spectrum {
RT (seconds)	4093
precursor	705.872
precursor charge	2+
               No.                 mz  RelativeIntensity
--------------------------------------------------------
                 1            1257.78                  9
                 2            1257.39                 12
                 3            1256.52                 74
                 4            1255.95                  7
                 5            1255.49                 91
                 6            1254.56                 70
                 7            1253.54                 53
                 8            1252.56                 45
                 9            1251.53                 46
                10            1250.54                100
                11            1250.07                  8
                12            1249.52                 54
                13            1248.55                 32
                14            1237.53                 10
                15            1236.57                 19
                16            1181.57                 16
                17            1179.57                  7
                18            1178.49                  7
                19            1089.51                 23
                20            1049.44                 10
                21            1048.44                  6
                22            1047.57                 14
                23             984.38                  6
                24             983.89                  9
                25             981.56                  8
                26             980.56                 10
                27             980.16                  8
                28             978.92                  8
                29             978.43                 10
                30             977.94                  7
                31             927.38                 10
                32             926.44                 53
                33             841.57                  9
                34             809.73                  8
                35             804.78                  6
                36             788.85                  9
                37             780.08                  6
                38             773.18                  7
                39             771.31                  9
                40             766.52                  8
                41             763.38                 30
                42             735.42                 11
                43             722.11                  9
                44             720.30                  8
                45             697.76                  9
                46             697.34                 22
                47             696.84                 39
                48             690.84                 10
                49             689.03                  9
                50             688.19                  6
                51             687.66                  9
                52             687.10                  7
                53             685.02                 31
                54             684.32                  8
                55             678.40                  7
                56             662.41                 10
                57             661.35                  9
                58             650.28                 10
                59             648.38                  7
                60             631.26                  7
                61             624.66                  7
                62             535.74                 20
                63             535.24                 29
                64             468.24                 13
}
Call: [+304.2071]-GSNSLYYFR (99%)
Mods: a TMTpro tag on the N-terminus
Cleavages seen: 6 of 8
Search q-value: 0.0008
Measured neutral mass: 1409.729 Da
Assigned peaks:
468.24,y3-NH3+
535.24,a3+
631.26,y4-NH3+
648.38,y4+
650.28,b4+
696.84,p-H2O++
735.42,a5+
763.38,b5+
926.44,b6+
927.38,b6+ iso1
1049.44,y8+
1089.51,b7+
1236.57,b8+
1237.53,b8+ iso1

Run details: Sample: Macaca mulatta. The sample: run type: fraction series; material: seminal fluid; mixed conditions: pre-THC, moderate THC, heavy THC and post-discontinuation samples plus pooled reference. Enzymatic digestion was performed using trypsin. Instrument: Orbitrap Fusion. MS2 resolution: low (0.5 m/z tolerance).